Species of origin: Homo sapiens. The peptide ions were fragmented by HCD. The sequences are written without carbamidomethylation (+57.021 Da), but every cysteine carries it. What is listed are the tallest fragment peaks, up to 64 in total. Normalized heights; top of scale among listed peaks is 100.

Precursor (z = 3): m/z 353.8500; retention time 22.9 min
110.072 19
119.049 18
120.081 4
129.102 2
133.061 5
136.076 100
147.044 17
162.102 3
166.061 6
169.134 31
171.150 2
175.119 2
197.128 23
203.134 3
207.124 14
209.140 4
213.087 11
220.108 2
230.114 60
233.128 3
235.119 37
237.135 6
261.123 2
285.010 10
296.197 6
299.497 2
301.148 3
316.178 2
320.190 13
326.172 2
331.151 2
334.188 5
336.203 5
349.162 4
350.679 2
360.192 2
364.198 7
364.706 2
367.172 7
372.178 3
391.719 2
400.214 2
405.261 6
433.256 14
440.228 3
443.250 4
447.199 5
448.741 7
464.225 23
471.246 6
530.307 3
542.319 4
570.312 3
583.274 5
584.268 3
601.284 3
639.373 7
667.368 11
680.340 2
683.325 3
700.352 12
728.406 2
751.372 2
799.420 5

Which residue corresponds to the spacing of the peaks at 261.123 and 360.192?
The gap amounts to 99.069; the matching residue is valine (V) at residue mass 99.068.

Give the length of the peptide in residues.
The peptide is 9 residues long.

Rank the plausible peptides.
YPVVHPHPN - 0.99

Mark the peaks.
136.076,imm(Y)
230.114,y2
235.119,internal HP
169.134,internal PV-CO
464.225,y4
197.128,internal PV
110.072,imm(H)
433.256,internal PVVH
207.124,internal HP-CO
700.352,y6
667.368,internal PVVHPH
213.087,y2-NH3
367.172,y3
448.741,y8²⁺
471.246,internal VHPH
237.135,internal VH
296.197,internal PVV
336.203,internal VVH
447.199,y4-NH3
133.061,y1
334.188,internal VHP
799.420,y7
349.162,y3-H2O
209.140,internal VH-CO
601.284,y5
233.128,a2
301.148,y5²⁺
372.178,internal HPH
530.307,internal PVVHP
683.325,y6-NH3
440.228,y8-NH3²⁺
400.214,y7²⁺
261.123,b2
350.679,y6²⁺
299.497,y8³⁺
360.192,b3